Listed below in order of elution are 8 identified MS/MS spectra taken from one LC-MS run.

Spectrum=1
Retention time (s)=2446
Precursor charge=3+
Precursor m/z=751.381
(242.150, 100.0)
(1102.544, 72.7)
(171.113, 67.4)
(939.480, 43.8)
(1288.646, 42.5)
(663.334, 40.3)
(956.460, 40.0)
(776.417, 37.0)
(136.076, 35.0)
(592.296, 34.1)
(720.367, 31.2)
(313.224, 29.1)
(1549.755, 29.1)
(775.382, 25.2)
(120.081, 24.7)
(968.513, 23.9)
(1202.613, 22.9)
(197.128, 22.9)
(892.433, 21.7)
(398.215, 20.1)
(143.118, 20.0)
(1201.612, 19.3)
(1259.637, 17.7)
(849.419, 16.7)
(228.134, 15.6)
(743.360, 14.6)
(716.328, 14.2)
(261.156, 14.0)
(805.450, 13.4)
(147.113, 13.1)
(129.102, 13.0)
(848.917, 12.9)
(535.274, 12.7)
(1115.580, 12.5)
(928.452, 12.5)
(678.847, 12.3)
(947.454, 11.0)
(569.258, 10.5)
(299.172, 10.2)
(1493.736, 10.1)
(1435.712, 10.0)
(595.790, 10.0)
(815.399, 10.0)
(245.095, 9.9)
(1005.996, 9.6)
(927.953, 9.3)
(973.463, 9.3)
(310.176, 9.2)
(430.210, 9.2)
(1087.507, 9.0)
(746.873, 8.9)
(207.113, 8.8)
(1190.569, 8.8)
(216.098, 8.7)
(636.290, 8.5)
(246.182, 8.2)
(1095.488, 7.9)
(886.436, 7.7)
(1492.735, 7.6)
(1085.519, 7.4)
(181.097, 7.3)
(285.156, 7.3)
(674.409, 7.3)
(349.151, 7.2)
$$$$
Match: LGAVGASFGGFSVYYLAGHHNK [firm, 99%]
Ion assignments:
147.113 → y1
261.156 → y2
398.215 → y3
535.274 → y4
592.296 → y5
663.334 → y6
776.417 → y7
939.480 → y8
1102.544 → y9
1201.612 → y10
1288.646 → y11
1435.712 → y12
1492.735 → y13
746.873 → y13^2
1549.755 → y14
775.382 → y14^2
848.917 → y15^2
892.433 → y16^2
956.460 → y18^2
1005.996 → y19^2
171.113 → b2
242.150 → b3
129.102 → y1-H2O
1085.519 → y9-NH3
947.454 → y18-H2O^2
143.118 → a2
216.098 → internal GAS
228.134 → internal GAV
285.156 → internal GAVG
299.172 → internal AVGA
349.151 → internal SFGG
120.081 → immonium F
136.076 → immonium Y
849.419 → y15^2 isotope
1493.736 → y13 isotope
Probably co-isolated: M[+15.9949]PGSFYMTVEVVK [z=2] - b2 245.095, y2 246.182, y6 674.409, y7 805.450, y8 968.513, y9 1115.580, y10 1202.613, y11 1259.637

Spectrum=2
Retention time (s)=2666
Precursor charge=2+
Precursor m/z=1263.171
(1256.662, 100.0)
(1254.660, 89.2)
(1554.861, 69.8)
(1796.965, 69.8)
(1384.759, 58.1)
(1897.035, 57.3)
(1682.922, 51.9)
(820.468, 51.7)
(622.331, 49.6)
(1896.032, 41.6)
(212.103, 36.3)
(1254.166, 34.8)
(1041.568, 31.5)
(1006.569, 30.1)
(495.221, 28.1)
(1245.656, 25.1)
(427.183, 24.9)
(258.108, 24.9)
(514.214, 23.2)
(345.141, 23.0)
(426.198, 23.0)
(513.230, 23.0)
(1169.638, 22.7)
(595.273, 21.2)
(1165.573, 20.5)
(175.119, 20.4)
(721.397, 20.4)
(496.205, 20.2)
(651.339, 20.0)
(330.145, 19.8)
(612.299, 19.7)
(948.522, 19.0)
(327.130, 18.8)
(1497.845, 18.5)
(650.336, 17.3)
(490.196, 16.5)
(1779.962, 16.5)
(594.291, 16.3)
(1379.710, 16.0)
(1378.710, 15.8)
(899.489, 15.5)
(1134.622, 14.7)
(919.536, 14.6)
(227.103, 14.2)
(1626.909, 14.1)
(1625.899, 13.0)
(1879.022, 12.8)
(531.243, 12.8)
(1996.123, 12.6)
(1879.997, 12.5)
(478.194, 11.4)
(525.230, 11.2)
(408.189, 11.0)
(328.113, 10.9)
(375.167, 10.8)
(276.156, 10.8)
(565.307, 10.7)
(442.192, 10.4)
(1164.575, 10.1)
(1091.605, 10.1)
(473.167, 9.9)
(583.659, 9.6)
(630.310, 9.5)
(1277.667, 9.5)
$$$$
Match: QESVSVVNGAGLKSYSVVVGSFGVR [firm, 99%]
Ion assignments:
175.119 → y1
565.307 → y5
622.331 → y6
721.397 → y7
820.468 → y8
919.536 → y9
1006.569 → y10
1169.638 → y11
1256.662 → y12
1384.759 → y13
1497.845 → y14
1554.861 → y15
1625.899 → y16
1682.922 → y17
1796.965 → y18
1896.032 → y19
948.522 → y19^2
1041.568 → y21^2
1134.622 → y23^2
258.108 → b2
345.141 → b3
531.243 → b5
630.310 → b6
1879.022 → y19-NH3
327.130 → b3-H2O
328.113 → b3-NH3
426.198 → b4-H2O
427.183 → b4-NH3
513.230 → b5-H2O
514.214 → b5-NH3
612.299 → b6-H2O
1254.166 → prec-H2O^2
1254.660 → prec-NH3^2
1626.909 → y16 isotope
1897.035 → y19 isotope

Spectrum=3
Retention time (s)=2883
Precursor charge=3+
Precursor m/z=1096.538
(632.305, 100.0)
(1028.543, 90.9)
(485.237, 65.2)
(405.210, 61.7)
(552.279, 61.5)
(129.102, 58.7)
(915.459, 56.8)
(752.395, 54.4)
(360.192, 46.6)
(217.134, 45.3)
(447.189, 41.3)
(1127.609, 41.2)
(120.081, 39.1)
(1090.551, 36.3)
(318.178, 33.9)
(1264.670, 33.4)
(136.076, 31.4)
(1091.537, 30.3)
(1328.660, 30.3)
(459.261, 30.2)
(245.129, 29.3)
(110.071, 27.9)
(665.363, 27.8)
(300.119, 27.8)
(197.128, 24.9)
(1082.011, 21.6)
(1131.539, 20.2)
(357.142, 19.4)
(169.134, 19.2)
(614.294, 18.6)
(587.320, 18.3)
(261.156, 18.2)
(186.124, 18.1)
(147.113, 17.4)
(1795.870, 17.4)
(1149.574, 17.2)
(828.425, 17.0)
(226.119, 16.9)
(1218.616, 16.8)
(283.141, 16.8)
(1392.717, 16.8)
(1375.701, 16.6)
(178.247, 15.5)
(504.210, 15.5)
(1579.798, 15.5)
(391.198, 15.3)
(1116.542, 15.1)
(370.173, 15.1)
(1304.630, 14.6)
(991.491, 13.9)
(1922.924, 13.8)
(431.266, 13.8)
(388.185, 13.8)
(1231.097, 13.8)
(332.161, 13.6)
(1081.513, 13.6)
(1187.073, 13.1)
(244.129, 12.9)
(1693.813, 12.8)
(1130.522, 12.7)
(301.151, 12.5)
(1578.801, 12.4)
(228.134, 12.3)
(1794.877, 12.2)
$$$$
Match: FPSDGKPVYVQFGATDADQHVLYSIFSGNK [firm, 99%]
Ion assignments:
147.113 → y1
261.156 → y2
318.178 → y3
405.210 → y4
552.279 → y5
665.363 → y6
752.395 → y7
915.459 → y8
1028.543 → y9
1127.609 → y10
1264.670 → y11
1578.801 → y14
1693.813 → y15
1794.877 → y16
1922.924 → y18
1328.660 → y24^2
245.129 → b2
332.161 → b3
447.189 → b4
504.210 → b5
632.305 → b6
828.425 → b8
991.491 → b9
1090.551 → b10
1218.616 → b11
1187.073 → b22^2
129.102 → y1-H2O
244.129 → y2-NH3
301.151 → y3-NH3
388.185 → y4-NH3
1375.701 → y12-NH3
614.294 → b6-H2O
217.134 → a2
169.134 → internal PV-CO
186.124 → internal GK
197.128 → internal PV
228.134 → internal VQ
300.119 → internal PSD
357.142 → internal PSDG
360.192 → internal PVY
391.198 → internal YVQ
459.261 → internal PVYV
485.237 → internal PSDGK
587.320 → internal PVYVQ
110.071 → immonium H
120.081 → immonium F
136.076 → immonium Y
1579.798 → y14 isotope
1795.870 → y16 isotope

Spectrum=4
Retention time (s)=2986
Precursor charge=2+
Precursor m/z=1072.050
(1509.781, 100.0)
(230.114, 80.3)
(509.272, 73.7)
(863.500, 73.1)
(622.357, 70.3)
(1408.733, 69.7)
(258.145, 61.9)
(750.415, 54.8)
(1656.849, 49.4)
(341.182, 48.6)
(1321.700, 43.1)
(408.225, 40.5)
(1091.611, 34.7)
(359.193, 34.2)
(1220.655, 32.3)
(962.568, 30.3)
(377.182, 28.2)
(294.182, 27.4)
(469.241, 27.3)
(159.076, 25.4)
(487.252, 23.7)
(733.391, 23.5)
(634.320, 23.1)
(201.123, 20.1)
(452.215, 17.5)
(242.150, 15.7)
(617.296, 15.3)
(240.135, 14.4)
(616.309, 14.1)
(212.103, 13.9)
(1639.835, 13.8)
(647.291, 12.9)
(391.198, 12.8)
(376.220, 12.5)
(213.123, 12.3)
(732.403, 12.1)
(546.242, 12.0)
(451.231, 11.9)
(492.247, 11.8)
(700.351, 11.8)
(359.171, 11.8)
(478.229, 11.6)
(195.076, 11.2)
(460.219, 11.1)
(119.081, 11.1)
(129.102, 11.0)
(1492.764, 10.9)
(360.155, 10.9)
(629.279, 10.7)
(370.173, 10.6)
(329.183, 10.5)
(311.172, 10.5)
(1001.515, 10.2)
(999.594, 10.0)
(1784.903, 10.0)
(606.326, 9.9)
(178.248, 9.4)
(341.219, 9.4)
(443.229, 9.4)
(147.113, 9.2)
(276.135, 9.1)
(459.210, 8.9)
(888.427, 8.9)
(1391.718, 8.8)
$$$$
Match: TGVTQFTSTEEVLQLTNFK [firm, 99%]
Ion assignments:
147.113 → y1
294.182 → y2
408.225 → y3
509.272 → y4
622.357 → y5
750.415 → y6
863.500 → y7
962.568 → y8
1091.611 → y9
1220.655 → y10
1321.700 → y11
1408.733 → y12
1509.781 → y13
1656.849 → y14
1784.903 → y15
159.076 → b2
258.145 → b3
359.193 → b4
487.252 → b5
634.320 → b6
129.102 → y1-H2O
391.198 → y3-NH3
492.247 → y4-NH3
732.403 → y6-H2O
733.391 → y6-NH3
1391.718 → y12-NH3
1492.764 → y13-NH3
1639.835 → y14-NH3
240.135 → b3-H2O
341.182 → b4-H2O
469.241 → b5-H2O
616.309 → b6-H2O
617.296 → b6-NH3
606.326 → a6
201.123 → internal VT
212.103 → internal TQ-H2O
230.114 → internal TQ
242.150 → internal LQ
276.135 → internal QF
311.172 → internal VTQ-H2O
329.183 → internal VTQ
341.219 → internal VLQ
359.171 → internal TQF-H2O
377.182 → internal TQF
459.210 → internal TEEV
478.229 → internal TQFT

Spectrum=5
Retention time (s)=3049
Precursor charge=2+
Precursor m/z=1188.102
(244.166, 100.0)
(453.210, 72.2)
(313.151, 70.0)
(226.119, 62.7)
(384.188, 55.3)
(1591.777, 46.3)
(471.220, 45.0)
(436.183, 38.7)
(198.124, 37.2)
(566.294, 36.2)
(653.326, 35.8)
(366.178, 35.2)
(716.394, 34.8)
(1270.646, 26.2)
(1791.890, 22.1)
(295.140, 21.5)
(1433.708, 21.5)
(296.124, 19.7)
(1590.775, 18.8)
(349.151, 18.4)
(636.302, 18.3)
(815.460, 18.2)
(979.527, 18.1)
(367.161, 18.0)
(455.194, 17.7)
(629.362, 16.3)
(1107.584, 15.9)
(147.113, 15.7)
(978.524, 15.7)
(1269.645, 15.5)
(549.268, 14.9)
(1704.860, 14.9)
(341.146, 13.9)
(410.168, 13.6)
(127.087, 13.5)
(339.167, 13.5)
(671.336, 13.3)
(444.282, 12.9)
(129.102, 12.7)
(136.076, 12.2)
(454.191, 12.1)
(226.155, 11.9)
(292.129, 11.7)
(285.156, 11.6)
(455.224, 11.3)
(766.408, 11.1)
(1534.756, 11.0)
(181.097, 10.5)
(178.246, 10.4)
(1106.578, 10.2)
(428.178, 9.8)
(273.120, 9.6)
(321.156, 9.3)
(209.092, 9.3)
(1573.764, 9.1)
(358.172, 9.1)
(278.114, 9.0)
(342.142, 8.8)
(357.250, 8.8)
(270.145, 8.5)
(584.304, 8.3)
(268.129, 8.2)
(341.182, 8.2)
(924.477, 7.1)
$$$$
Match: QASANLSLGTYYQYVSGQSIPK [firm, 99%]
Ion assignments:
147.113 → y1
244.166 → y2
357.250 → y3
444.282 → y4
629.362 → y6
716.394 → y7
815.460 → y8
978.524 → y9
1106.578 → y10
1269.645 → y11
1590.775 → y14
358.172 → b4
129.102 → y1-H2O
226.155 → y2-H2O
1573.764 → y14-NH3
341.146 → b4-NH3
273.120 → internal SAN
410.168 → internal TYY-H2O
428.178 → internal TYY
455.194 → internal YYQ
136.076 → immonium Y
979.527 → y9 isotope

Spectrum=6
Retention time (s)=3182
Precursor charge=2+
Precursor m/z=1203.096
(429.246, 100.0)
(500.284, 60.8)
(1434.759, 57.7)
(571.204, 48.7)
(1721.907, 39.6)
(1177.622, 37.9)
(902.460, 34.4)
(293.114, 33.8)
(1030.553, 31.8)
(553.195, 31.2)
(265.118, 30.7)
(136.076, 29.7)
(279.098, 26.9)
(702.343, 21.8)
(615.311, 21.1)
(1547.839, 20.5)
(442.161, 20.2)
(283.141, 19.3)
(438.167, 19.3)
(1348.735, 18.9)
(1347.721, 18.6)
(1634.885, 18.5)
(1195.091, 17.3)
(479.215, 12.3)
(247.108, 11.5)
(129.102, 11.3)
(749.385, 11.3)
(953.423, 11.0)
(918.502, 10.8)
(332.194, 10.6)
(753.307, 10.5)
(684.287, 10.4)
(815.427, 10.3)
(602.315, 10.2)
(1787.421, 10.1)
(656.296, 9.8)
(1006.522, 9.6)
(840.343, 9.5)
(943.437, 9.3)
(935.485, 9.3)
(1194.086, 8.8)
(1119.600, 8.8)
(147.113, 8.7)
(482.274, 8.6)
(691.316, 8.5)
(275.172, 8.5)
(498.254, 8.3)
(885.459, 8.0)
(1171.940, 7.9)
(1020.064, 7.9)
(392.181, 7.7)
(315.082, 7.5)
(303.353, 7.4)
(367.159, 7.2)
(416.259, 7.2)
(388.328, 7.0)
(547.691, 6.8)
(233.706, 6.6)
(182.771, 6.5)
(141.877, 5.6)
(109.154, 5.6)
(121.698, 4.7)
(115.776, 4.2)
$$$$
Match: EYYDISSISGIFKSLSDAPGGAK [firm, 99%]
Ion assignments:
147.113 → y1
275.172 → y3
332.194 → y4
429.246 → y5
500.284 → y6
615.311 → y7
702.343 → y8
815.427 → y9
902.460 → y10
1030.553 → y11
1177.622 → y12
1347.721 → y14
1434.759 → y15
1547.839 → y16
1634.885 → y17
1721.907 → y18
293.114 → b2
571.204 → b4
684.287 → b5
129.102 → y1-H2O
438.167 → b3-H2O
553.195 → b4-H2O
753.307 → b6-H2O
840.343 → b7-H2O
953.423 → b8-H2O
265.118 → a2
656.296 → a5
1194.086 → prec-H2O^2
279.098 → internal YD
283.141 → internal APGG
392.181 → internal YDI
442.161 → internal YYD
479.215 → internal YDIS
136.076 → immonium Y
1348.735 → y14 isotope

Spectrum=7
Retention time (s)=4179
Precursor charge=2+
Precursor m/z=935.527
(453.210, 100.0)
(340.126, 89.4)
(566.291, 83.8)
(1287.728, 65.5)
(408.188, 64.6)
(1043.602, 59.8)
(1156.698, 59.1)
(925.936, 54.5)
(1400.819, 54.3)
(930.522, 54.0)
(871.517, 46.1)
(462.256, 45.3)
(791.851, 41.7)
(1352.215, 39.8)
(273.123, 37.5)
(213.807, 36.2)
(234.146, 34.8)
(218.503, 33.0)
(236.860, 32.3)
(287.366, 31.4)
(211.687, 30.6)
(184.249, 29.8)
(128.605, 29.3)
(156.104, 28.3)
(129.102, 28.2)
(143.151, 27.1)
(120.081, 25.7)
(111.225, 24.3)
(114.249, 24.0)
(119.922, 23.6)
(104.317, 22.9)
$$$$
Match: QGNGLLMLINQLLDISK [good, 90%]
Ion assignments:
234.146 → y2
462.256 → y4
930.522 → y8
1043.602 → y9
1156.698 → y10
1287.728 → y11
1400.819 → y12
129.102 → y1-H2O
340.126 → b4-NH3
453.210 → b5-NH3
566.291 → b6-NH3

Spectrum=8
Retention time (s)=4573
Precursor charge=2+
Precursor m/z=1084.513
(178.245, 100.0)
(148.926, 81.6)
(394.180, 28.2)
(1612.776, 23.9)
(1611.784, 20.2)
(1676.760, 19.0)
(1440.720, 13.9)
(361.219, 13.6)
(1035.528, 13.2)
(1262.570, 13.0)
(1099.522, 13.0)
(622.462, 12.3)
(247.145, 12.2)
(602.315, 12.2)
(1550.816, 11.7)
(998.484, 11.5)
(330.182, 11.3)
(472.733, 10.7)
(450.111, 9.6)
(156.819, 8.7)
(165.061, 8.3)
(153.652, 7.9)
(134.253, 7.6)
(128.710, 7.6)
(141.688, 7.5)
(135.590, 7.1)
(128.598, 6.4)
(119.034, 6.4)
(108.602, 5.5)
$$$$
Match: VFM[+15.9949]VGGGLEYTYNNM[+15.9949]VSVR [good, 90%]
Ion assignments:
361.219 → y3
998.484 → y8
1099.522 → y9
247.145 → b2
394.180 → b3
1035.528 → y9-CH4SO
1440.720 → y12-CH4SO
1611.784 → y15-CH4SO
330.182 → b3-CH4SO
1612.776 → y15-CH4SO isotope

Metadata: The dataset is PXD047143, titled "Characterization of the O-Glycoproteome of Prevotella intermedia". The material is from Prevotella intermedia ATCC 25611 = DSM 20706. Prevotella intermedia was fractionated into membrane, soluble, detergent-extracted inner membrane and outer membrane vesicle samples to characterise its O-glycoproteome. Some membrane and vesicle samples were partially deglycosylated with trifluoromethanesulfonic acid. Proteins were separated by SDS-PAGE into 12 gel segments, digested and analysed by LC-MS/MS. Cells lysed and fractionated; SDS-PAGE into 12 gel segments, in-gel trypsin digestion; Dionex UHPLC with Orbitrap Fusion Lumos, FAIMS, HCD/CID/ETD/EThcD. Recorded for this sample: strain: ATCC 25611. Digestion enzyme: trypsin. Instrument for these spectra: Orbitrap Fusion Lumos.